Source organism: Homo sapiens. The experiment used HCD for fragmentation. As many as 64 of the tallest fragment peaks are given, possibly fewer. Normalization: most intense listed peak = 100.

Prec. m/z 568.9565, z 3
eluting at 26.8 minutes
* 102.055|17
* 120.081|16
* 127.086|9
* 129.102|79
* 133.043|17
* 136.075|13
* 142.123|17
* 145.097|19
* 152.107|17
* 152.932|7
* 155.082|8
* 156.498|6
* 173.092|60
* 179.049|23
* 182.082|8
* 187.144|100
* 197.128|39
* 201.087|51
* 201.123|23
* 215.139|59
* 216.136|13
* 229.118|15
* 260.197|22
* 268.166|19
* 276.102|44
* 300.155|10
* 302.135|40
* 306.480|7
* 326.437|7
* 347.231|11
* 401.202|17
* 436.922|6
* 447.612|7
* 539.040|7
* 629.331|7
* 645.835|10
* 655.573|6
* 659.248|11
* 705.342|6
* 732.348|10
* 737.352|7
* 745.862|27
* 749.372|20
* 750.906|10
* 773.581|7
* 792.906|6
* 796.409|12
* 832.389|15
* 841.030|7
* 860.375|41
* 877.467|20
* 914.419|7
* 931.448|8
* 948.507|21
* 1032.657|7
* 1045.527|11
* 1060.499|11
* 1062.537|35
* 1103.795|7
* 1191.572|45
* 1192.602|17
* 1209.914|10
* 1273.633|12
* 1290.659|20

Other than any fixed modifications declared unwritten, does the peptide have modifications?
Yes, modified as follows: carbamidomethylation on C10.

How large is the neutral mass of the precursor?
It is 1703.848 Da, since (m/z − 1.00728) × 3 gives that value.

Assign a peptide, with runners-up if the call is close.
LTAEVENAKC(+57.02)QNSKL
Reliability: confident

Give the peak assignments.
260.197: y2, 347.231: y3, 749.372: y6, 877.467: y7, 948.507: y8, 1062.537: y9, 1191.572: y10, 1290.659: y11, 645.835: y11++, 745.862: y13++, 796.409: y14++, 215.139: b2, 732.348: y6-NH3, 931.448: y8-NH3, 1045.527: y9-NH3, 1273.633: y11-NH3, 737.352: y13-NH3++, 197.128: b2-H2O, 268.166: b3-H2O, 187.144: a2, 300.155: internal AEV, 302.135: internal TAE, 102.055: immonium E, 133.043: immonium C(cam)

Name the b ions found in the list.
b2.